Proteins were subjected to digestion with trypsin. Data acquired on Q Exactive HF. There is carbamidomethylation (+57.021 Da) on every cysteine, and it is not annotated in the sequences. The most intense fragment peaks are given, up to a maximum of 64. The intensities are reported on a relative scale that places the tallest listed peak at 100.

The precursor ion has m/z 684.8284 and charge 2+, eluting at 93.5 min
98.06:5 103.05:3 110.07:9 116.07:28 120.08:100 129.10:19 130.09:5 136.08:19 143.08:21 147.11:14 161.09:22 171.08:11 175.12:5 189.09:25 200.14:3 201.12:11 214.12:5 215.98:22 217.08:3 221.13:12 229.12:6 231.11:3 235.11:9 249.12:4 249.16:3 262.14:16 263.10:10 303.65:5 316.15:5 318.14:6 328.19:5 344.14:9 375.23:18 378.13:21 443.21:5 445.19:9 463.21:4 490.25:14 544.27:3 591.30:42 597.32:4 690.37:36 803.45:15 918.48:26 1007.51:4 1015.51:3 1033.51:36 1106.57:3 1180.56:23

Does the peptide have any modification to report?
No, none.

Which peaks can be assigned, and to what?
y1 at 147.11, y2 at 262.14, y3 at 375.23, y4 at 490.25, y5 at 591.30, y6 at 690.37, y7 at 803.45, y8 at 918.48, y9 at 1033.51, y10 at 1180.56, b2 at 189.09, y1-H2O at 129.10, y1-NH3 at 130.09, b2-H2O at 171.08, b3-H2O at 318.14, a2 at 161.09, internal VT at 201.12, internal TD at 217.08, internal TF-CO at 221.13, internal DL at 229.12, internal TF-H2O at 231.11, internal FD-CO at 235.11, internal TF at 249.12, internal FD at 263.10, internal VTD at 316.15, internal DLV at 328.19, internal DDL at 344.14, internal FDD at 378.13, internal DDLV at 443.21, internal TDLD at 445.19, Imm-F at 120.08

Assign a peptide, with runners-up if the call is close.
STFDDLVTDLDK, probability 0.99

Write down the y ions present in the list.
y1, y2, y3, y4, y5, y6, y7, y8, y9 and y10.

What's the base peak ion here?
m/z 120.08, ion Imm-F, the immonium ion of phenylalanine.